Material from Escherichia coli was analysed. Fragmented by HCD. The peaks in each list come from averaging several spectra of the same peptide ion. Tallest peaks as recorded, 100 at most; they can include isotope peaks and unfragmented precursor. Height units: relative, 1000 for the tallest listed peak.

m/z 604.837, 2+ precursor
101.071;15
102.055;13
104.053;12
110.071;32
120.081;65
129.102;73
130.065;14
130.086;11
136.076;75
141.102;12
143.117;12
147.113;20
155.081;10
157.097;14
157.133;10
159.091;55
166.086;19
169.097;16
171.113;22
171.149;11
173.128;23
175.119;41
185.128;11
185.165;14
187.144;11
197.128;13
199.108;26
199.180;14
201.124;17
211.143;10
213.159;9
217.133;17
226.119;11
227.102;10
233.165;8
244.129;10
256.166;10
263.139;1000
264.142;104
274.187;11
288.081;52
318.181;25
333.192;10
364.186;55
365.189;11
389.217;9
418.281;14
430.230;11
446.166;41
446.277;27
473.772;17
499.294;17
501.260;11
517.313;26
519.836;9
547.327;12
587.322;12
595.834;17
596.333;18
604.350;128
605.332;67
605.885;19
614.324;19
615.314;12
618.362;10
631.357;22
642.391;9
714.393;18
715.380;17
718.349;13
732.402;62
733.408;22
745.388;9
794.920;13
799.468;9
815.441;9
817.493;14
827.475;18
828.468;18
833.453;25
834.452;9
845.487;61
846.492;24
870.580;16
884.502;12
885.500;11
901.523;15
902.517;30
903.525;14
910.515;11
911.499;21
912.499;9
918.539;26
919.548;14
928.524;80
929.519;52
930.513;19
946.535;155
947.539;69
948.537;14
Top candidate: KGFIANTLTPF
How sure: 99%
Next best: none
PTMs: none
Stretches of unproven order: K1-F3
Peak assignments: immonium F at 120.081, int IA-28 at 157.133, y1 at 166.086, b2-17 at 169.097, int TP-28 at 171.113, int IA at 185.128, int TP at 199.108, y2 at 263.139, y2 M+1 at 264.142, int GFI at 318.181, b3 at 333.192, y3 at 364.186, y3 M+1 at 365.189, int GFIA at 389.217, a4 at 418.281, int NTLT at 430.230, b4 at 446.277, b9^2 at 473.772, b5 at 517.313, prec-18^2 at 595.834, prec-18^2 M+1 at 596.333, b6-17 at 614.324, b6 at 631.357, b7-18 at 714.393, b7-17 at 715.380, b7 at 732.402, b7 M+1 at 733.408, y7-18 at 745.388, a8 at 817.493, b8-18 at 827.475, b8-17 at 828.468, b8 at 845.487, b8 M+1 at 846.492, a9 at 918.539, a9 M+1 at 919.548, b9-18 at 928.524, b9-18 M+1 at 929.519, b9-18 M+2 at 930.513, b9 at 946.535, b9 M+1 at 947.539, b9 M+2 at 948.537